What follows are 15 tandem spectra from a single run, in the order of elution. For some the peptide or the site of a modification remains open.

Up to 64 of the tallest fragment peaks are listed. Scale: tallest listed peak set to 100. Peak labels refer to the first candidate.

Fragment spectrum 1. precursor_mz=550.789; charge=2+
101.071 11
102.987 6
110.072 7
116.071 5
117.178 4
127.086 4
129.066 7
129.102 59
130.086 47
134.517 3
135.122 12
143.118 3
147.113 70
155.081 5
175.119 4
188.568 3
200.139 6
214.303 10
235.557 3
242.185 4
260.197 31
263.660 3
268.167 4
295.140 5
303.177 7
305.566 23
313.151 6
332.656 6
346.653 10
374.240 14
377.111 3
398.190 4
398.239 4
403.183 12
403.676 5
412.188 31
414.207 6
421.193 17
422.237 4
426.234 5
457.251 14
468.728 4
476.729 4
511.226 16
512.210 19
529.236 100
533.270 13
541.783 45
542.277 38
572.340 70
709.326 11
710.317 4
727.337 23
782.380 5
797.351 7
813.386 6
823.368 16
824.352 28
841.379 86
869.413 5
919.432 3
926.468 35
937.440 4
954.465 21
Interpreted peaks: 101.071 -> a1, 129.102 -> y1-H2O, 130.086 -> y1-NH3, 147.113 -> y1, 242.185 -> y2-H2O, 260.197 -> y2, 295.140 -> PTN-H2O internal, 313.151 -> PTN internal, 374.240 -> y3, 412.188 -> b7-H2O++, 414.207 -> b3, 421.193 -> b7++, 422.237 -> y7++, 426.234 -> PTNI internal, 468.728 -> b8-H2O++, 511.226 -> b4-H2O, 512.210 -> b4-NH3, 529.236 -> b4, 541.783 -> prec-H2O++, 542.277 -> prec-NH3++, 572.340 -> y5, 709.326 -> b6-H2O, 727.337 -> b6, 813.386 -> a7, 823.368 -> b7-H2O, 824.352 -> b7-NH3, 841.379 -> b7, 926.468 -> a8, 937.440 -> b8-NH3, 954.465 -> b8
Assignment: QERDPTNIK
Confidence: secure
Alternative assignments: nothing close
PTMs: none | Elemental formula: C45H77N15O17 | Calculated mass: 1099.5622 Da | Explained intensity: 79%

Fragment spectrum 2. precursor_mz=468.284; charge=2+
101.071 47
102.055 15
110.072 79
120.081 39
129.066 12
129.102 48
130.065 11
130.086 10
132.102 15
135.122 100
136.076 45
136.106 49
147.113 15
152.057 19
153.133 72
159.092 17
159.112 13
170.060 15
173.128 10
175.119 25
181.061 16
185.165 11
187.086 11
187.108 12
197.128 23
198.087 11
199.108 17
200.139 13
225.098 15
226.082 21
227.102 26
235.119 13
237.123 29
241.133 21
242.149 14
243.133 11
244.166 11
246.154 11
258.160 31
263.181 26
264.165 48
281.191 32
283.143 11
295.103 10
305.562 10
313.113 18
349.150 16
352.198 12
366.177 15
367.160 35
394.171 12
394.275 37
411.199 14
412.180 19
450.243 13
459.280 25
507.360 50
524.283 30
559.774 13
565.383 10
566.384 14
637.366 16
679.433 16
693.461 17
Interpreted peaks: 101.071 -> a1, 135.122 -> y1-H2O, 136.106 -> y1-NH3, 153.133 -> y1, 225.098 -> b2-H2O, 226.082 -> b2-NH3, 263.181 -> y2-H2O, 264.165 -> y2-NH3, 281.191 -> y2, 313.113 -> b3-NH3, 394.275 -> y3, 411.199 -> b4-H2O, 412.180 -> b4-NH3, 459.280 -> prec-H2O++, 507.360 -> y4, 524.283 -> b5-H2O, 637.366 -> b6-H2O, 693.461 -> y6
Assignment: QNSVLLQK[Label:13C(6)]
Confidence: secure
Alternative assignments: nothing close
PTMs: a heavy SILAC label on K8 | Elemental formula: C34[13C]6H72N12O13 | Calculated mass: 934.5543 Da | Explained intensity: 43% | Protein: Collagen alpha-1(XII) chain (Col12a1, Q60847)

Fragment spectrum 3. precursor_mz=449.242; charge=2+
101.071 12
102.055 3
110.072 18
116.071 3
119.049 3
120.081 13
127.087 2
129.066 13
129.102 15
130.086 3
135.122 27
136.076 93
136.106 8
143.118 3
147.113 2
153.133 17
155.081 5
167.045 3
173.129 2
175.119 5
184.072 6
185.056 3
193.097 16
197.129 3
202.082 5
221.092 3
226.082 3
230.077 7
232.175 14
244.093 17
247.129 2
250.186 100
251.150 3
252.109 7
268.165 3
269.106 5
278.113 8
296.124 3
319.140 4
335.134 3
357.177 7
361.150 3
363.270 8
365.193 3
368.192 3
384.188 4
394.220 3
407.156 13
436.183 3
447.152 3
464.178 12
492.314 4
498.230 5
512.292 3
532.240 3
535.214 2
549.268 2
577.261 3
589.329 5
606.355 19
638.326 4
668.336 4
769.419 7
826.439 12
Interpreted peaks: 101.071 -> a2, 102.055 -> imm(E), 129.066 -> b2, 135.122 -> y1-H2O, 136.076 -> imm(Y), 136.106 -> y1-NH3, 153.133 -> y1, 193.097 -> GY-CO internal, 221.092 -> GY internal, 226.082 -> NE-H2O internal, 232.175 -> y2-H2O, 244.093 -> NE internal, 250.186 -> y2, 278.113 -> YN internal, 335.134 -> GYN internal, 357.177 -> NEI internal, 363.270 -> y3, 407.156 -> YNE internal, 464.178 -> GYNE internal, 492.314 -> y4, 535.214 -> b5, 589.329 -> y5-NH3, 606.355 -> y5, 769.419 -> y6, 826.439 -> y7
Assignment: AGYNEIPK[Label:13C(6)]
Confidence: secure
Alternative assignments: nothing close
PTMs: a heavy SILAC label on K8 | Elemental formula: C34[13C]6H62N10O13 | Calculated mass: 896.4699 Da | Explained intensity: 71% | Protein: Matrix extracellular phosphoglycoprotein (Mepe, Q8K4L6)

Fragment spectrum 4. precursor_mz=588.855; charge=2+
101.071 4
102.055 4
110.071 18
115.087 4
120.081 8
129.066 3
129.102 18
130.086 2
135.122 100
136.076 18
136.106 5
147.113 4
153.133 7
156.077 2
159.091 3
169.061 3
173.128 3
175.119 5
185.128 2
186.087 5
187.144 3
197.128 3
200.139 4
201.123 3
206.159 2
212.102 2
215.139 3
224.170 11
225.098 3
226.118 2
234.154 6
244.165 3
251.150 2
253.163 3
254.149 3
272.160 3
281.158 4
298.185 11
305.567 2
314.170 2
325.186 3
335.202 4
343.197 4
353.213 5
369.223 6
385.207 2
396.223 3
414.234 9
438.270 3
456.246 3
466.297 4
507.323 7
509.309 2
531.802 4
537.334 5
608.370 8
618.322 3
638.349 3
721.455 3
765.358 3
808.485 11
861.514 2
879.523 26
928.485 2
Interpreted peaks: 102.055 -> imm(E), 135.122 -> y1-H2O, 136.076 -> imm(Y), 136.106 -> y1-NH3, 153.133 -> y1, 206.159 -> y2-H2O, 224.170 -> y2, 254.149 -> ASI-H2O internal, 272.160 -> ASI internal, 281.158 -> b2-NH3, 298.185 -> b2, 314.170 -> ALE internal, 335.202 -> y3-H2O, 343.197 -> ASIA internal, 353.213 -> y3, 369.223 -> b3, 385.207 -> AALE internal, 466.297 -> y4, 507.323 -> y10++, 537.334 -> y5, 608.370 -> y6, 721.455 -> y7, 808.485 -> y8, 861.514 -> y9-H2O, 879.523 -> y9
Assignment: YK[Label:13C(6)]ASIAALEAK[Label:13C(6)]
Confidence: secure
Alternative assignments: nothing close
PTMs: a heavy SILAC label on K2 and a heavy SILAC label on K11 | Elemental formula: C41[13C]12H89N13O16 | Calculated mass: 1175.6953 Da | Explained intensity: 62% | Protein: Myosin-9 (Myh9, Q8VDD5)

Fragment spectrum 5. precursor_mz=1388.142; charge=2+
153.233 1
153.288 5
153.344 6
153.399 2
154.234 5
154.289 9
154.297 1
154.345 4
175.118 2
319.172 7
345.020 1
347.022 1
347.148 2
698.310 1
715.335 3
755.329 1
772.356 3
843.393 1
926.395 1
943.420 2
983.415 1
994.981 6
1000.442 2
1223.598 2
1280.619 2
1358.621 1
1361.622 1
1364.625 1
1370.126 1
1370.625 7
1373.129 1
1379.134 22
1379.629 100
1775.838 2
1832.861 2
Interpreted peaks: 175.118 -> y1, 319.172 -> y3, 698.310 -> y7-NH3, 715.335 -> y7, 755.329 -> y8-NH3, 772.356 -> y8, 843.393 -> y9, 926.395 -> b10-NH3, 943.420 -> b10, 983.415 -> b11-NH3, 994.981 -> y21++, 1000.442 -> b11, 1223.598 -> y13, 1280.619 -> y14, 1364.625 -> b15, 1379.134 -> prec-H2O++, 1379.629 -> prec-NH3++, 1775.838 -> y19, 1832.861 -> y20
Assignment: QGPSGSSGERGPP[Oxidation]GPMGPP[Oxidation]GLAGPP[Oxidation]GESGR
Confidence: outside chance
Alternative assignments: nothing close

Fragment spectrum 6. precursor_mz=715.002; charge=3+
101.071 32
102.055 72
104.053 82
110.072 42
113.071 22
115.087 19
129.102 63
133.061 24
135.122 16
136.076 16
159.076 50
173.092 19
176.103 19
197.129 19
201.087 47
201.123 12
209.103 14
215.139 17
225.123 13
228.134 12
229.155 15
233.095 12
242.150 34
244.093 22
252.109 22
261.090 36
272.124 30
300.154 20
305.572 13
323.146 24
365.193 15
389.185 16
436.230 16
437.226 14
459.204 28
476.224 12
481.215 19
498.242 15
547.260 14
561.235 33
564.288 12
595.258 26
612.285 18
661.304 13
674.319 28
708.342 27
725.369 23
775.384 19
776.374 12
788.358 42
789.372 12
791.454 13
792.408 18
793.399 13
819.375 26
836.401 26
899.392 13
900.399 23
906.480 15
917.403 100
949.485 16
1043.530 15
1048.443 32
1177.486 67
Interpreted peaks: 101.071 -> imm(Q), 102.055 -> imm(E), 104.053 -> imm(M), 110.072 -> imm(H), 159.076 -> y1-NH3, 176.103 -> y1, 209.103 -> HA internal, 228.134 -> LN internal, 233.095 -> ME-CO internal, 242.150 -> IQ internal, 244.093 -> NE internal, 252.109 -> NH internal, 261.090 -> ME internal, 323.146 -> NHA internal, 365.193 -> LNH internal, 389.185 -> b3, 436.230 -> LNHA internal, 459.204 -> b8++, 481.215 -> y4-NH3, 498.242 -> y4, 561.235 -> b5, 595.258 -> y5-NH3, 612.285 -> y5, 674.319 -> b6, 708.342 -> y6-NH3, 725.369 -> y6, 788.358 -> b7, 836.401 -> y7-NH3, 899.392 -> b8-H2O, 917.403 -> b8, 949.485 -> y8-NH3, 1048.443 -> b9, 1177.486 -> b10
Assignment: KMEGDLNEMEIQLNHANR[Deamidated]
Confidence: secure
Alternative assignments: nothing close
PTMs: citrullination on R18 | Elemental formula: C87H143N27O32S2 | Calculated mass: 2141.9834 Da | Explained intensity: 63%

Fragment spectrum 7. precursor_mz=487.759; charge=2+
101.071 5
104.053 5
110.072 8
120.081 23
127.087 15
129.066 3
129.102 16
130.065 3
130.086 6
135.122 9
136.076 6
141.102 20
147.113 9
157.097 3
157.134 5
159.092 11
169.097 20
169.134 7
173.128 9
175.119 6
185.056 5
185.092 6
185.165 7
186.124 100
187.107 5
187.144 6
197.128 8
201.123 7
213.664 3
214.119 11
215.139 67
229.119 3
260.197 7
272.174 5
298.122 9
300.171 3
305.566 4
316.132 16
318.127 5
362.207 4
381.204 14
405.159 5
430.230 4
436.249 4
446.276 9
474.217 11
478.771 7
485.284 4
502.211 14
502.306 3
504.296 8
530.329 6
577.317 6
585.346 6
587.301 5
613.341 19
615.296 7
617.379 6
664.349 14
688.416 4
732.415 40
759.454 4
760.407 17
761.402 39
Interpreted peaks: 104.053 -> imm(M), 129.102 -> y1-H2O, 130.086 -> y1-NH3, 147.113 -> y1, 159.092 -> imm(W), 186.124 -> a2, 214.119 -> b2, 260.197 -> y2, 298.122 -> PSM-H2O internal, 316.132 -> PSM internal, 381.204 -> y6++, 405.159 -> SMW internal, 446.276 -> y3, 502.211 -> PSMW internal, 577.317 -> y4, 615.296 -> PSMWL internal, 664.349 -> y5, 761.402 -> y6
Assignment: NVPSMWLK
Confidence: secure
Alternative assignments: nothing close
PTMs: none | Elemental formula: C45H71N11O11S | Calculated mass: 973.5055 Da | Explained intensity: 41% | Protein: Titin (Ttn, A2ASS6)

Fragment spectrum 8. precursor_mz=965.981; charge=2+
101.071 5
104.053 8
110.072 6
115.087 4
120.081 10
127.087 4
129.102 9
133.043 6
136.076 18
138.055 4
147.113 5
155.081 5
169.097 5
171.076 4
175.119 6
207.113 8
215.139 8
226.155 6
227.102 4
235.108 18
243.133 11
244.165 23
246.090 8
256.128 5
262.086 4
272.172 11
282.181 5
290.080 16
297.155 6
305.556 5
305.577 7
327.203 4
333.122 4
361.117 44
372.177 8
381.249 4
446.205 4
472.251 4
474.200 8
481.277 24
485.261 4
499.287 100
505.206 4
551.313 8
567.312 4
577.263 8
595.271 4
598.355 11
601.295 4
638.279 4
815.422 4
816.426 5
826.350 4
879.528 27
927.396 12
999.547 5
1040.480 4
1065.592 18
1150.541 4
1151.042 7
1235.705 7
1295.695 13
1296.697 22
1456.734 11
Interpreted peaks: 104.053 -> imm(M), 127.087 -> PG-CO internal, 129.102 -> y1-H2O, 136.076 -> imm(Y), 147.113 -> y1, 155.081 -> PG internal, 169.097 -> PA internal, 207.113 -> a2, 226.155 -> y2-H2O, 227.102 -> EP internal, 235.108 -> b2, 244.165 -> y2, 246.090 -> MN internal, 256.128 -> PGT internal, 282.181 -> PAL internal, 327.203 -> y3-H2O, 333.122 -> MNS internal, 381.249 -> PALV internal, 481.277 -> y5-H2O, 499.287 -> y5, 598.355 -> y6, 879.528 -> y9, 1065.592 -> y11, 1235.705 -> y13
Assignment: YAMNSEGLGEPALVPGTPK
Confidence: probable
Alternative assignments: nothing close
PTMs: none | Elemental formula: C85H135N21O28S | Calculated mass: 1929.9506 Da | Explained intensity: 52% | Protein: Titin (Ttn, A2ASS6)

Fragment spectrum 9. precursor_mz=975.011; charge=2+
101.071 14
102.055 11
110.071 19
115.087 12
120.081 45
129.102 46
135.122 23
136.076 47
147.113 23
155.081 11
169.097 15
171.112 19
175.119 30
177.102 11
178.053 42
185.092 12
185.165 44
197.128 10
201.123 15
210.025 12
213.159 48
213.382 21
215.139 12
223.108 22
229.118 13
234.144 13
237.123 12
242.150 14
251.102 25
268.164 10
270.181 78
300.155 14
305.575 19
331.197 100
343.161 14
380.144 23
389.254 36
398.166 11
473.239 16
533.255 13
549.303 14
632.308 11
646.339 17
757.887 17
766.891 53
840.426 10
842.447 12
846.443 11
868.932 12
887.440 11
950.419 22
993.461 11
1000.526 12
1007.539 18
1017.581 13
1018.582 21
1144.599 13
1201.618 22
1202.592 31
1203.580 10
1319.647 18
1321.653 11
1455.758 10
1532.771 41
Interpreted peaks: 110.071 -> imm(H), 120.081 -> imm(F), 129.102 -> y1-H2O, 136.076 -> imm(Y), 147.113 -> y1, 169.097 -> PA internal, 185.092 -> PS internal, 185.165 -> a2, 201.123 -> LS internal, 213.159 -> b2, 234.144 -> y2, 270.181 -> b3, 331.197 -> y3, 533.255 -> y5, 646.339 -> y6, 757.887 -> y14-H2O++, 766.891 -> y14++, 840.426 -> y15++, 868.932 -> y16++, 1007.539 -> y9, 1144.599 -> y10, 1201.618 -> y11, 1532.771 -> y14
Assignment: IVGFPAYGHTFILSDPSK
Confidence: secure
Alternative assignments: nothing close
PTMs: none | Elemental formula: C93H137N21O25 | Calculated mass: 1948.0094 Da | Explained intensity: 52%

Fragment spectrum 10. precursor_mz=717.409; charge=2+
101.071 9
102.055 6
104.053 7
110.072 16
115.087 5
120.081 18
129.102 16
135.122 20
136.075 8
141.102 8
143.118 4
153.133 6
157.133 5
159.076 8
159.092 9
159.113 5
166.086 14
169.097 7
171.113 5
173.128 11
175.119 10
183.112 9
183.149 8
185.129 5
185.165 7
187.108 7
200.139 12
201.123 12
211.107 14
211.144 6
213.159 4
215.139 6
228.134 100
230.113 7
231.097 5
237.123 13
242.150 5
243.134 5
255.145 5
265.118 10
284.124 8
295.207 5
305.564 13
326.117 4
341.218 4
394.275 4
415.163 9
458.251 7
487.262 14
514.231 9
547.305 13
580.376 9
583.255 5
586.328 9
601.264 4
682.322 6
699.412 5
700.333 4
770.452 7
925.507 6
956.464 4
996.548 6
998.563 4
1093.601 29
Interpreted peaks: 104.053 -> imm(M), 135.122 -> y1-H2O, 153.133 -> y1, 200.139 -> a2, 211.107 -> b2-NH3, 228.134 -> b2, 242.150 -> VAA internal, 284.124 -> PAD internal, 295.207 -> y3, 341.218 -> b3, 394.275 -> y4, 415.163 -> PADM internal, 514.231 -> PADMV internal, 547.305 -> y11++, 580.376 -> y6, 601.264 -> PADMVS internal, 925.507 -> y9, 996.548 -> y10, 1093.601 -> y11
Assignment: INIPADMVSVVAAK[Label:13C(6)]
Confidence: secure
Alternative assignments: nothing close
PTMs: a heavy SILAC label on K14 | Elemental formula: C57[13C]6H110N16O19S | Calculated mass: 1432.8055 Da | Explained intensity: 43% | Protein: Nebulin (Neb, A0A571BF58)

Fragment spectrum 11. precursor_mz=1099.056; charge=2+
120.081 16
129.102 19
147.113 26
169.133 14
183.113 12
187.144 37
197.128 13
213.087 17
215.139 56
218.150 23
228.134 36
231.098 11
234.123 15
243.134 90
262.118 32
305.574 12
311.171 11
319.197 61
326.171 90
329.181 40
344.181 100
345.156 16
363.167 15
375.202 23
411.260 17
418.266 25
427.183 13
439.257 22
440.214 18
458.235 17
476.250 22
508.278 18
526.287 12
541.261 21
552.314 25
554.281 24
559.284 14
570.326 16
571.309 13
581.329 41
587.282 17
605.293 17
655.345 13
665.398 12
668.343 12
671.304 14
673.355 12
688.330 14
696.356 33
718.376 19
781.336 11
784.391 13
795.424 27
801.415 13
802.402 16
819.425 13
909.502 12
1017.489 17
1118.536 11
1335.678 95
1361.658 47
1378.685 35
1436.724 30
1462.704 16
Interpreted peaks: 120.081 -> imm(F), 129.102 -> y1-H2O, 147.113 -> y1, 169.133 -> PV-CO internal, 197.128 -> PV internal, 213.087 -> ET-H2O internal, 215.139 -> a2, 218.150 -> y2, 228.134 -> LN internal, 231.098 -> ET internal, 234.123 -> NF-CO internal, 243.134 -> b2, 262.118 -> NF internal, 311.171 -> TLN-H2O internal, 319.197 -> y3, 326.171 -> b3-H2O, 329.181 -> TLN internal, 344.181 -> b3, 345.156 -> NFT-H2O internal, 363.167 -> NFT internal, 375.202 -> LNF internal, 418.266 -> y4, 427.183 -> PVDD internal, 439.257 -> b4-H2O, 476.250 -> TLNF internal, 554.281 -> b5-NH3, 571.309 -> b5, 581.329 -> y5, 696.356 -> y6, 718.376 -> b6, 795.424 -> y7, 801.415 -> b7-H2O, 802.402 -> b7-NH3, 819.425 -> b7, 1017.489 -> b18-NH3++, 1361.658 -> y12-NH3, 1378.685 -> y12, 1462.704 -> y13-NH3
Assignment: IETLNFTPVDDR[Deamidated]VDYVTAK
Confidence: probable
Alternative assignments: nothing close
PTMs: citrullination on R12 | Elemental formula: C98H153N23O34 | Calculated mass: 2196.0950 Da | Explained intensity: 69% | Protein: Nebulin (Neb, A0A571BF58)

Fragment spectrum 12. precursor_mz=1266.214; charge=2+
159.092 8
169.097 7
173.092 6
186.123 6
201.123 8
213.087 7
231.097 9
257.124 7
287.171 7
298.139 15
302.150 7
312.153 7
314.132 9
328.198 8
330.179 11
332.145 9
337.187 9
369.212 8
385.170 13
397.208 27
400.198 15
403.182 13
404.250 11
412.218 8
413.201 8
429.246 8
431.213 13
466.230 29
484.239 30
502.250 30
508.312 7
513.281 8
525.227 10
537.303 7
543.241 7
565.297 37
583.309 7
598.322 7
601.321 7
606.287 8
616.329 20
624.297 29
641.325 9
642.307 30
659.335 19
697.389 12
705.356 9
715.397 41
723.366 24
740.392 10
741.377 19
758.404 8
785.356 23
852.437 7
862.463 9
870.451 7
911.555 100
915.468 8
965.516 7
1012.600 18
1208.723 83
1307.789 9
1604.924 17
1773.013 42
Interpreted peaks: 201.123 -> b2, 298.139 -> PAE internal, 312.153 -> b3-H2O, 314.132 -> TET-H2O internal, 332.145 -> TET internal, 337.187 -> PAPA internal, 397.208 -> PAEV internal, 403.182 -> TETA internal, 404.250 -> y4, 413.201 -> b4-H2O, 431.213 -> b4, 466.230 -> PAPAE internal, 484.239 -> b5-H2O, 502.250 -> b5, 508.312 -> PPTLV internal, 565.297 -> PAPAEV internal, 641.325 -> b6-NH3, 740.392 -> b7-NH3, 911.555 -> y9, 1012.600 -> y10, 1208.723 -> y12, 1307.789 -> y13, 1604.924 -> y16, 1773.013 -> y18
Assignment: VTETARVPAPAEVPVTPPTLVSGLK as its M+2 isotope
Confidence: probable
Alternative assignments: VTETAVRPAPAEVPVTPPTLVSGLK as its M+2 isotope (outside chance)
The order of two neighbouring residues is in doubt.
PTMs: none | Elemental formula: C114H193N29O35 | Calculated mass: 2528.4214 Da | Explained intensity: 54% | Protein: Titin (Ttn, A2ASS6)

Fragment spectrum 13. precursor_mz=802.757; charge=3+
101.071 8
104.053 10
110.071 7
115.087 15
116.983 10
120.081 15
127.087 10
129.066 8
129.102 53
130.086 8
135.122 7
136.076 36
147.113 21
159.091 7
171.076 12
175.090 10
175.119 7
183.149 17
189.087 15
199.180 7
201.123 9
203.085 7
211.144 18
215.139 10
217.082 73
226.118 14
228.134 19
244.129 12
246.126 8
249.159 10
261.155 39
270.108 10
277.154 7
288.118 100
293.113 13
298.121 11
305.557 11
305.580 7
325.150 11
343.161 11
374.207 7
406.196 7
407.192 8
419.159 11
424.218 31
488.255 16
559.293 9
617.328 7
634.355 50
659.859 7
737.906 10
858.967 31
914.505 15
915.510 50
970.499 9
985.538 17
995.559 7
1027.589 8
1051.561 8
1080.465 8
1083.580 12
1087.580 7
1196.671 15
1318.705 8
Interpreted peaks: 104.053 -> imm(M), 120.081 -> imm(F), 129.102 -> y1-H2O, 130.086 -> y1-NH3, 136.076 -> imm(Y), 147.113 -> y1, 175.090 -> AM-CO internal, 183.149 -> LP-CO internal, 189.087 -> a2, 203.085 -> AM internal, 211.144 -> LP internal, 215.139 -> TL internal, 217.082 -> b2, 244.129 -> y2-NH3, 249.159 -> LY-CO internal, 261.155 -> y2, 270.108 -> b3-H2O, 277.154 -> LY internal, 288.118 -> b3, 374.207 -> PLY internal, 407.192 -> y3-NH3, 419.159 -> b4, 424.218 -> y3, 617.328 -> y5-NH3, 634.355 -> y5, 659.859 -> y11++, 737.906 -> y12++, 858.967 -> y14++, 915.510 -> y15++, 995.559 -> y8, 1318.705 -> y11
Assignment: TDAMRLLERPPEFTLPLYNK as its M+2 isotope
Confidence: probable
Alternative assignments: nothing close
PTMs: none | Elemental formula: C109H174N28O31S | Calculated mass: 2403.2621 Da | Explained intensity: 67% | Protein: Titin (Ttn, A2ASS6)

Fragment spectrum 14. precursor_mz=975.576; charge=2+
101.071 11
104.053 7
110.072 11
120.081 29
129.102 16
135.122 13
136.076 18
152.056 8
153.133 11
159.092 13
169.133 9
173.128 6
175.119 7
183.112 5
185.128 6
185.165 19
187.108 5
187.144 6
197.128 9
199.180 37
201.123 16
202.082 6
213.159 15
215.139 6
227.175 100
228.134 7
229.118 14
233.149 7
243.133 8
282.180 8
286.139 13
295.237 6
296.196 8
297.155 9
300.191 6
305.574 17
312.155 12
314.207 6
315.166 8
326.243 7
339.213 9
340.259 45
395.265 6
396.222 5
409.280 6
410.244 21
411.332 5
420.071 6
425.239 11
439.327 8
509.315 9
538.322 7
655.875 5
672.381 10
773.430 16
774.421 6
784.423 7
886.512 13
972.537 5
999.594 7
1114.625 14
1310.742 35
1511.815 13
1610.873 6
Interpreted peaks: 135.122 -> y1-H2O, 136.076 -> imm(Y), 153.133 -> y1, 159.092 -> imm(W), 169.133 -> PV-CO internal, 185.165 -> IV-CO internal, 187.108 -> VS internal, 187.144 -> LT-CO internal, 197.128 -> PV internal, 199.180 -> a2, 201.123 -> DI-CO internal, 202.082 -> SN internal, 213.159 -> IV internal, 215.139 -> LT internal, 227.175 -> b2, 229.118 -> DI internal, 282.180 -> IVS-H2O internal, 300.191 -> IVS internal, 312.155 -> PVD internal, 326.243 -> LIV internal, 339.213 -> y2, 340.259 -> b3, 410.244 -> y3, 411.332 -> a4, 425.239 -> PVDI internal, 439.327 -> b4, 509.315 -> y4, 538.322 -> PVDIL internal, 655.875 -> y11++, 672.381 -> y5, 773.430 -> y6, 886.512 -> y7, 999.594 -> y8, 1114.625 -> y9, 1310.742 -> y11, 1511.815 -> y13, 1610.873 -> y14
Assignment: LLIVSNPVDILTYVAWK[Label:13C(6)]
Confidence: secure
Alternative assignments: nothing close
PTMs: a heavy SILAC label on K17 | Elemental formula: C88[13C]6H150N20O24 | Calculated mass: 1949.1333 Da | Explained intensity: 71% | Protein: L-lactate dehydrogenase A chain (Ldha, P06151)

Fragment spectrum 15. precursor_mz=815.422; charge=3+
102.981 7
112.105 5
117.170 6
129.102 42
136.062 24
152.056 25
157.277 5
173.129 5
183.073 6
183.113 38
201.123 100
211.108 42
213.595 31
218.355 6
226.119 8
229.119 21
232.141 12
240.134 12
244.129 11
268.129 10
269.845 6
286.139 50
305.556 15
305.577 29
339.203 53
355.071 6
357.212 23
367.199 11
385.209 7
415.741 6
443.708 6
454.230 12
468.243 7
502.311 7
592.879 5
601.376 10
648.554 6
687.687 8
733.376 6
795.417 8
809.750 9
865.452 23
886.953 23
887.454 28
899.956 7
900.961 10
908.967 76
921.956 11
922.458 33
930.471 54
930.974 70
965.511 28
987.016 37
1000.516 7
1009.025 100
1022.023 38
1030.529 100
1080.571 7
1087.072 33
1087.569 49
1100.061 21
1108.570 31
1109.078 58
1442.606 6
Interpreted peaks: 201.123 -> a2, 211.108 -> b2-H2O, 226.119 -> GVS-H2O internal, 229.119 -> b2, 232.141 -> y2, 244.129 -> GVS internal, 268.129 -> b3-H2O, 286.139 -> b3, 357.212 -> a4, 367.199 -> b4-H2O, 385.209 -> b4, 454.230 -> b5-H2O, 809.750 -> prec-NH3+++, 886.953 -> y15++, 887.454 -> y15++ M+1, 921.956 -> y16-NH3++, 930.471 -> y16++, 930.974 -> y16++ M+1, 987.016 -> y17++, 1022.023 -> y18-NH3++, 1030.529 -> y18++, 1100.061 -> y20-NH3++, 1108.570 -> y20++, 1109.078 -> y20++ M+1
Assignment: EVGVSISGSTVR[Deamidated]EEHFEVLRGR
Confidence: outside chance
Alternative assignments: EVGVSISGSTVREEHFEVLR[Deamidated]GR (outside chance)
These differ only in where the modification sits.

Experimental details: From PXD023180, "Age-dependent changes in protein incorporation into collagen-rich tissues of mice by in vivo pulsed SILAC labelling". The biological material was derived from Mus musculus. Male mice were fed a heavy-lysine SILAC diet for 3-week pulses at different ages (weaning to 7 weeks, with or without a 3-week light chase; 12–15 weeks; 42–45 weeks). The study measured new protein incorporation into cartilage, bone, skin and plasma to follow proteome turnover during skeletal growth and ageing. Sample details: treatment: pulsed SILAC heavy lysine diet. Digestion protease: trypsin. Acquired with HCD fragmentation.